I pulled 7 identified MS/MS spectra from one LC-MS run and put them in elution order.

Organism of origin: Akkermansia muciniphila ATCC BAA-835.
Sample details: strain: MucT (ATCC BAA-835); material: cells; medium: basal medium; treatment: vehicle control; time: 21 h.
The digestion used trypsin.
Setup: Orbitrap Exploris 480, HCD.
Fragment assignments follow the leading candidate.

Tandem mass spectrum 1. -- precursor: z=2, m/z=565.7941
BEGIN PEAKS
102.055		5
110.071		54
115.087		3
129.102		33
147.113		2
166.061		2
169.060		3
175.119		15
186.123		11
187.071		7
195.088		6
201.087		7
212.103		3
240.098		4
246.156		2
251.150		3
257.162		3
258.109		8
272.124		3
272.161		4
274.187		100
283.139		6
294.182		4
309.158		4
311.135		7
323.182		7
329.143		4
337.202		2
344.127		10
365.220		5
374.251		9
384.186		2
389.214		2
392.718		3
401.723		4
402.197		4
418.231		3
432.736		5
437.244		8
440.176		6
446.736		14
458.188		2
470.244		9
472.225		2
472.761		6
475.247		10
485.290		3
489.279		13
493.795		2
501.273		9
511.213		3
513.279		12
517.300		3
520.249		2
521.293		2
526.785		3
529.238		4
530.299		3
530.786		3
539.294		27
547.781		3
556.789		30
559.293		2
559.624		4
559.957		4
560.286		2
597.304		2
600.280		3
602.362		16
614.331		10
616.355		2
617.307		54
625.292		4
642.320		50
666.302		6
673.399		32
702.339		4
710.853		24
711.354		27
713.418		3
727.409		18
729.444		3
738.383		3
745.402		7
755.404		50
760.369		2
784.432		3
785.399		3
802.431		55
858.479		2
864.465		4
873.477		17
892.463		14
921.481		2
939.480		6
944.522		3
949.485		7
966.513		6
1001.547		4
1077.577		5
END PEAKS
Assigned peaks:
m/z 175.119: y1 +R
m/z 246.156: y2 +A
m/z 374.251: y3 +K
m/z 489.279: y4 +D
m/z 602.362: y5 +L
m/z 673.399: y6 +A
m/z 337.202: y6²⁺
m/z 802.431: y7 +E
m/z 401.723: y7²⁺
m/z 873.477: y8 +A
m/z 437.244: y8²⁺
m/z 944.522: y9 +A
m/z 472.761: y9²⁺
m/z 1001.547: y10 +G
m/z 501.273: y10²⁺
m/z 187.071: b2 +EG
m/z 258.109: b3 +A
m/z 329.143: b4 +A
m/z 458.188: b5 +E
m/z 784.432: y7-H2O
m/z 392.718: y7-H2O²⁺
m/z 169.060: b2-H2O
m/z 240.098: b3-H2O
m/z 311.135: b4-H2O
m/z 440.176: b5-H2O
m/z 511.213: b6-H2O
m/z 102.055: a1
m/z 556.789: parent-H2O²⁺
m/z 272.124: AAE internal
Top hit: EGAAEALDKAR
Match probability: 99%
Share of listed intensity explained: 28%
Protein's organism: Akkermansia muciniphila
Probably co-isolated: RLNEEIHGKPMDVR [z=3] - y2 274.187, y3 389.214, b4 513.279, y5 617.307, b5 642.320, y6 745.402, b6 755.404, b7 892.463, y8 939.480, b8 949.485, b9 1077.577

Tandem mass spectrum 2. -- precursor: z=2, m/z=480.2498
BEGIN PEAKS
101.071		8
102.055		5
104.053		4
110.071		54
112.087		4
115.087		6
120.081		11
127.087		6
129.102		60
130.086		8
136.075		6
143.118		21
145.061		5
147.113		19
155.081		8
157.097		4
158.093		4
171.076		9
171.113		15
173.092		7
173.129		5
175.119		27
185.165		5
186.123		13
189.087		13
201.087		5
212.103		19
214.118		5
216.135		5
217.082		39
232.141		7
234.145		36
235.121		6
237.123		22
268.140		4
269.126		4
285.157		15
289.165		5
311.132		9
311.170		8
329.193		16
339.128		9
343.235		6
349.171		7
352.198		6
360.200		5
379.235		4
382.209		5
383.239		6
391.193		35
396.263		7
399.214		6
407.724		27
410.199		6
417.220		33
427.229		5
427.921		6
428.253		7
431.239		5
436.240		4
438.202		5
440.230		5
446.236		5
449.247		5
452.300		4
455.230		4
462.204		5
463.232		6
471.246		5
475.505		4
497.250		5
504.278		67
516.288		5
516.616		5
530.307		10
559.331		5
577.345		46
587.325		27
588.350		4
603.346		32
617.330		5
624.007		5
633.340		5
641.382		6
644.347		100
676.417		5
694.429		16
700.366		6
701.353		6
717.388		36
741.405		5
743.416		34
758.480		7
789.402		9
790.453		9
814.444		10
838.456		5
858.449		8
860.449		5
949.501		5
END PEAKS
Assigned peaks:
m/z 175.119: y1 +R
m/z 232.141: y2 +G
m/z 289.165: y3 +G
m/z 360.200: y4 +A
m/z 417.220: y5 +G
m/z 530.307: y6 +L
m/z 587.325: y7 +G
m/z 644.347: y8 +G
m/z 743.416: y9 +V
m/z 858.449: y10 +D
m/z 217.082: b2 +TD
m/z 158.093: y1-NH3
m/z 189.087: a2
m/z 471.246: parent-H2O²⁺
m/z 214.118: VGG internal
m/z 112.087: R-NH3 immonium
Top hit: TDVGGLGAGGR
Match probability: 99%
Share of listed intensity explained: 26%
Protein's organism: Akkermansia muciniphila
Probably co-isolated: GLNVPPHVK [z=2] - y1 147.113, b2 171.113, b3 285.157, y3 383.239, y5 577.345, y6 676.417, y7 790.453

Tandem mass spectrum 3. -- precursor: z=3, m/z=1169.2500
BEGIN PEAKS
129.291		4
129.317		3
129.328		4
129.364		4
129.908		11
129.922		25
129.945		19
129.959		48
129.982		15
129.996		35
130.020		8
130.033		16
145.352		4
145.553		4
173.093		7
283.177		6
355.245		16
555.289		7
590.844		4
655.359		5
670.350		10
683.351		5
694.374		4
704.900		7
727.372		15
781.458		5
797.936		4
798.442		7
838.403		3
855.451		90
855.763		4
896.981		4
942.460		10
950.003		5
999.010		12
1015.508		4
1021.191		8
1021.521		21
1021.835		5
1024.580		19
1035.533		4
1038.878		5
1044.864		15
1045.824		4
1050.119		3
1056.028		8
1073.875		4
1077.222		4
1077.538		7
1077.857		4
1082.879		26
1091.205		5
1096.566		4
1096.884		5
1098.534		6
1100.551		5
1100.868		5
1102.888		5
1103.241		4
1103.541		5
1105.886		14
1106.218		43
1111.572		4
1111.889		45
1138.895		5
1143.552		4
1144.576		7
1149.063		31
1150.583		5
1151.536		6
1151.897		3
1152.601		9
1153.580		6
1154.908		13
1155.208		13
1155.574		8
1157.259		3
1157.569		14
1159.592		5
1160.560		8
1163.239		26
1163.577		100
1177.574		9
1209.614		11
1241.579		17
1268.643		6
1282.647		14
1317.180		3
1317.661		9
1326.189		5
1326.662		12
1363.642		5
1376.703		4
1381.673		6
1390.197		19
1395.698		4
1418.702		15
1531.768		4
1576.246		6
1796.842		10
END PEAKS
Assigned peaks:
m/z 173.093: y2 +PG
m/z 670.350: y7
m/z 727.372: y8 +G
m/z 942.460: y10 +SQ
m/z 1152.601: y12 +PL
m/z 1209.614: y13 +G
m/z 1395.698: y15 +GE
m/z 1796.842: y19
m/z 1241.579: y24²⁺
m/z 1576.246: y30²⁺
m/z 355.245: b3 +VVR
m/z 781.458: b7
m/z 1024.580: b9 +KD
m/z 590.844: b10²⁺ +R
m/z 655.359: b11²⁺ +E
m/z 704.900: b12²⁺ +V
m/z 797.936: b13²⁺ +W
m/z 855.451: b14²⁺ +D
m/z 999.010: b17²⁺ +TGE
m/z 1056.028: b18²⁺ +N
m/z 1149.063: b20²⁺ +GE
m/z 1177.574: b21²⁺ +G
m/z 1282.647: b23²⁺ +PL
m/z 1390.197: b25²⁺ +SQ
m/z 1418.702: b26²⁺ +G
m/z 555.289: y6-H2O
m/z 838.403: y9-NH3
m/z 896.981: b15-H2O²⁺
m/z 1317.661: b24-NH3²⁺
m/z 1381.673: b25-NH3²⁺
m/z 1163.239: parent-H2O³⁺
m/z 1163.577: parent-NH3³⁺
m/z 283.177: GPK internal
m/z 798.442: b13²⁺+i
Top hit: VVRPVTEKDREVWDTGENGEGPLSQGPKANSPG
Match probability: 99%
Share of listed intensity explained: 46%
Protein's organism: Akkermansia muciniphila

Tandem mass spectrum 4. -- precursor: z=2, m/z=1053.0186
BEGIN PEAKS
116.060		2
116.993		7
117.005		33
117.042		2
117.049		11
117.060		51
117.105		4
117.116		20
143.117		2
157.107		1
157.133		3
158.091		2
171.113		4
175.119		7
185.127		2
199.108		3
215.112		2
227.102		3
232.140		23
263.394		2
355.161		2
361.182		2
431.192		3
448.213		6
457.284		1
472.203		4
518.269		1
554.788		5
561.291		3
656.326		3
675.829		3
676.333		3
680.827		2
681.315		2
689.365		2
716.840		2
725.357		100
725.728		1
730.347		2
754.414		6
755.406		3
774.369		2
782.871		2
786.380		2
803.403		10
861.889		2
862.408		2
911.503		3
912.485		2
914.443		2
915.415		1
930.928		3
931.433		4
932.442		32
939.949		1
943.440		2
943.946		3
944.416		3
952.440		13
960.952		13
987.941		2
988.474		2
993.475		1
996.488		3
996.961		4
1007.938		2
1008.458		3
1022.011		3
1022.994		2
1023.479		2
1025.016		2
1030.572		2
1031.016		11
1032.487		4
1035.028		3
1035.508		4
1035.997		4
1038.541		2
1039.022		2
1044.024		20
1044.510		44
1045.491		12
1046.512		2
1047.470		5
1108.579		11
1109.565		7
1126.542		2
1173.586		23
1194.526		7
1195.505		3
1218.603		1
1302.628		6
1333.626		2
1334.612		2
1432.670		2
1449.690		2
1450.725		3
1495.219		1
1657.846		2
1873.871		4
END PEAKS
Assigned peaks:
m/z 175.119: y1 +R
m/z 232.140: y2 +G
m/z 361.182: y3 +E
m/z 448.213: y4 +S
m/z 561.291: y5 +I
m/z 689.365: y6 +Q
m/z 803.403: y7 +N
m/z 932.442: y8 +E
m/z 1047.470: y9 +D
m/z 1194.526: y10 +F
m/z 675.829: y11²⁺ +R
m/z 1449.690: y12 +V
m/z 725.357: y12²⁺
m/z 782.871: y13²⁺ +D
m/z 861.889: y15²⁺ +GT
m/z 960.952: y17²⁺ +PT
m/z 996.488: y18²⁺ +A
m/z 185.127: b2 +IA
m/z 656.326: b7
m/z 755.406: b8 +V
m/z 911.503: b9 +R
m/z 1173.586: b11 +FD
m/z 1302.628: b12 +E
m/z 1657.846: b15 +NQI
m/z 1873.871: b17 +SE
m/z 157.107: y1-H2O
m/z 158.091: y1-NH3
m/z 215.112: y2-NH3
m/z 431.192: y4-NH3
m/z 786.380: y7-NH3
m/z 914.443: y8-H2O
m/z 915.415: y8-NH3
m/z 1333.626: y11-NH3
m/z 1432.670: y12-NH3
m/z 716.840: y12-NH3²⁺
m/z 774.369: y13-NH3²⁺
m/z 952.440: y17-NH3²⁺
m/z 157.133: a2
m/z 1044.024: parent-H2O²⁺
m/z 1044.510: parent-NH3²⁺
m/z 171.113: PT-CO internal
m/z 199.108: PT internal
m/z 472.203: PTGTD internal
m/z 518.269: DVRF internal
m/z 676.333: y11²⁺+i
Top hit: IAPTGTDVRFDENQISEGR
Match probability: 99%
Share of listed intensity explained: 58%
Protein's organism: Akkermansia muciniphila

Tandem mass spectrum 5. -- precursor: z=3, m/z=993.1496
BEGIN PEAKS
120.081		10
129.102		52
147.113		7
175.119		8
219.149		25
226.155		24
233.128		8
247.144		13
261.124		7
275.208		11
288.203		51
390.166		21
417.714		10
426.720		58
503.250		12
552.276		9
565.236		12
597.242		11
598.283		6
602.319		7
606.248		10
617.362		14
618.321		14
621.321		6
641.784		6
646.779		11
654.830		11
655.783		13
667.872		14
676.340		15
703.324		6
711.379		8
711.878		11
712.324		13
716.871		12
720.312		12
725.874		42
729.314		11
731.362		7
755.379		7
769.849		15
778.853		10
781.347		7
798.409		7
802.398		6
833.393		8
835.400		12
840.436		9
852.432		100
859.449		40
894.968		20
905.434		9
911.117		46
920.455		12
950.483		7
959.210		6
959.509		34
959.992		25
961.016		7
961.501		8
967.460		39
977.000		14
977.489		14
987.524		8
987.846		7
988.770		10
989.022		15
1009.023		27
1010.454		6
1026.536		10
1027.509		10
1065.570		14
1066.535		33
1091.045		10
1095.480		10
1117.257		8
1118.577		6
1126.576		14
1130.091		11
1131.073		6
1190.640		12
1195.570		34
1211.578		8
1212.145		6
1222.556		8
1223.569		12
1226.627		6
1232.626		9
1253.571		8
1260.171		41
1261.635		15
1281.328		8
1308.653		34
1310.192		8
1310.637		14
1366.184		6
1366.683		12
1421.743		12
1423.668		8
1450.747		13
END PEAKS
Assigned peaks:
m/z 175.119: y1 +R
m/z 288.203: y2 +L
m/z 618.321: y5 +TND
m/z 755.379: y6 +H
m/z 852.432: y7 +P
m/z 426.720: y7²⁺
m/z 967.460: y8 +D
m/z 1066.535: y9 +V
m/z 1195.570: y10 +E
m/z 598.283: y10²⁺
m/z 1308.653: y11 +L
m/z 654.830: y11²⁺
m/z 1421.743: y12 +I
m/z 711.379: y12²⁺
m/z 1253.571: y26²⁺
m/z 247.144: b2 +FV
m/z 798.409: b8
m/z 729.314: b17²⁺
m/z 778.853: b18²⁺ +V
m/z 835.400: b19²⁺ +I
m/z 417.714: y7-H2O²⁺
m/z 1010.454: b11-NH3
m/z 720.312: b17-H2O²⁺
m/z 769.849: b18-H2O²⁺
m/z 219.149: a2
m/z 552.276: PKGGPD internal
m/z 565.236: PHTND internal
m/z 120.081: F immonium
m/z 711.878: y12²⁺+i
Top hit: FVPKGGPDGGDGGDGGSVILEVDPHTNDLR
Match probability: 90%
Share of listed intensity explained: 38%
Protein's organism: Akkermansia muciniphila

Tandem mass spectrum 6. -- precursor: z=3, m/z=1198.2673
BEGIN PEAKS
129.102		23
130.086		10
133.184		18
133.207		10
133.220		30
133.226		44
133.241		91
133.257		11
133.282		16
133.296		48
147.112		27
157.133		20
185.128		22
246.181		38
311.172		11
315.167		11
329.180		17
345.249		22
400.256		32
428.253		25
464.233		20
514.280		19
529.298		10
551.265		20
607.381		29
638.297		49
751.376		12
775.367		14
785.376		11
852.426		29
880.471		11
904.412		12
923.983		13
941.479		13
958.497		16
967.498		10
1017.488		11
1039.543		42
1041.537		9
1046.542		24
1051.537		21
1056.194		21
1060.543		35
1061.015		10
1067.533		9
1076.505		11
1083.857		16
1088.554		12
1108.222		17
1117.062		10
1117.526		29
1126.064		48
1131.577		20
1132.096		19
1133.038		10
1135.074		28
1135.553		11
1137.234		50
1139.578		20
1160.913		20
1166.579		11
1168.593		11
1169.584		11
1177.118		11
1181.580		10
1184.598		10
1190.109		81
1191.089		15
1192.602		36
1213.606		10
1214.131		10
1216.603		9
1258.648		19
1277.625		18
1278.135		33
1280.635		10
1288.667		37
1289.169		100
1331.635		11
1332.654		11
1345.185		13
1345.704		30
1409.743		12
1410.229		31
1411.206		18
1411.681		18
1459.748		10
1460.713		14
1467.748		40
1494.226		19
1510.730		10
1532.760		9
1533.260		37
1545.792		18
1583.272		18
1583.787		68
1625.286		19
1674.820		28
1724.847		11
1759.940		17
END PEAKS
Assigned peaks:
m/z 147.112: y1 +K
m/z 246.181: y2 +V
m/z 345.249: y3 +V
m/z 607.381: y5 +YV
m/z 1039.543: y9
m/z 1168.593: y10 +E
m/z 1331.635: y11 +Y
m/z 1459.748: y12 +K
m/z 1288.667: y21²⁺
m/z 1345.185: y22²⁺ +L
m/z 1409.743: y23²⁺ +E
m/z 1532.760: y25²⁺ +MD
m/z 1583.272: y26²⁺ +T
m/z 185.128: b2 +LA
m/z 329.180: b4 +SG
m/z 428.253: b5 +V
m/z 529.298: b6 +T
m/z 775.367: b8 +MD
m/z 904.412: b9 +E
m/z 1017.488: b10 +L
m/z 1277.625: b12 +PY
m/z 1067.533: b19²⁺
m/z 1131.577: b20²⁺ +K
m/z 129.102: y1-H2O
m/z 130.086: y1-NH3
m/z 311.172: b4-H2O
m/z 157.133: a2
m/z 400.256: a5
m/z 1192.602: parent-NH3³⁺
m/z 315.167: ASGV internal
m/z 1289.169: y21²⁺+i
Top hit: LASGVTMDELPYWRKGSLEKYEPYGDYVVVK
Match probability: 90%
Share of listed intensity explained: 31%
Protein's organism: Akkermansia muciniphila
Probably co-isolated: GAQKEAAERFGISTVTISSWMK [z=2] - y3 464.233, y4 551.265, y5 638.297, y6 751.376, b8 785.376, y7 852.426, b9 941.479, b10 1088.554, y10 1139.578, b12 1258.648, b15 1545.792, b17 1759.940

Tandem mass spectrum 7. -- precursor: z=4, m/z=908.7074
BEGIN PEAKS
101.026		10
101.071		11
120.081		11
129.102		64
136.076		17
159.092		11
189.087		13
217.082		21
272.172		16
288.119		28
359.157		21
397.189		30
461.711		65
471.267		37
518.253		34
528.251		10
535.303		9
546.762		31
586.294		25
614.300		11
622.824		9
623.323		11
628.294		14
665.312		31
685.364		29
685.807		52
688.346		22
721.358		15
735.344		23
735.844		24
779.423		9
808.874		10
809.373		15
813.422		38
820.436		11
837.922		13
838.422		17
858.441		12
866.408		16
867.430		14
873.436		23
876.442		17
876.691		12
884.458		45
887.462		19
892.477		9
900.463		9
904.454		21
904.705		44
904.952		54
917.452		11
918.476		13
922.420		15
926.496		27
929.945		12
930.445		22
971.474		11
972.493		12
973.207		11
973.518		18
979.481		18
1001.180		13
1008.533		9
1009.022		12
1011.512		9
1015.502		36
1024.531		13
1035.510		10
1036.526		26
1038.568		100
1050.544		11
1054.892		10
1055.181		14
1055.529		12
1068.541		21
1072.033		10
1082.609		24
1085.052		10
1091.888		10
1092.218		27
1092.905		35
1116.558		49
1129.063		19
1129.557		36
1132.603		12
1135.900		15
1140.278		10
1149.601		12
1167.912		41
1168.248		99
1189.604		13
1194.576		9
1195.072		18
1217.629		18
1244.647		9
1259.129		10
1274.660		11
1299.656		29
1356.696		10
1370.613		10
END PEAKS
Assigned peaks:
m/z 272.172: y2 +PR
m/z 471.267: y4 +QA
m/z 586.294: y5 +D
m/z 685.364: y6 +V
m/z 813.422: y7 +Q
m/z 884.458: y8 +A
m/z 1015.502: y9 +M
m/z 1116.558: y10 +T
m/z 1244.647: y11 +K
m/z 622.824: y11²⁺
m/z 688.346: y12²⁺ +M
m/z 837.922: y15²⁺ +IAD
m/z 887.462: y16²⁺ +V
m/z 1008.533: y18²⁺ +NK
m/z 528.251: b5
m/z 665.312: b6 +H
m/z 397.189: b7²⁺ +Q
m/z 922.420: b8 +E
m/z 461.711: b8²⁺
m/z 1035.510: b9 +L
m/z 518.253: b9²⁺
m/z 546.762: b10²⁺ +G
m/z 628.294: b11²⁺ +Y
m/z 1370.613: b12 +D
m/z 685.807: b12²⁺
m/z 735.344: b13²⁺ +V
m/z 808.874: b14²⁺ +F
m/z 929.945: b16²⁺ +NK
m/z 979.481: b17²⁺ +V
m/z 1129.063: b20²⁺ +IAD
m/z 1194.576: b21²⁺ +M
m/z 867.430: y8-NH3
m/z 904.454: parent-NH3⁴⁺
m/z 101.071: Q immonium
m/z 120.081: F immonium
m/z 136.076: Y immonium
m/z 623.323: y11²⁺+i
m/z 735.844: b13²⁺+i
m/z 809.373: b14²⁺+i
m/z 838.422: y15²⁺+i
m/z 904.705: parent-NH3⁴⁺+i
m/z 904.952: parent-NH3⁴⁺+2i
m/z 930.445: b16²⁺+i
m/z 1129.557: b20²⁺+i
m/z 1195.072: b21²⁺+i
Top hit: GRENAHQELGYDVFNKVIADMKTMAQVDQAPR
Match probability: 90%
Share of listed intensity explained: 50%
Protein's organism: Akkermansia muciniphila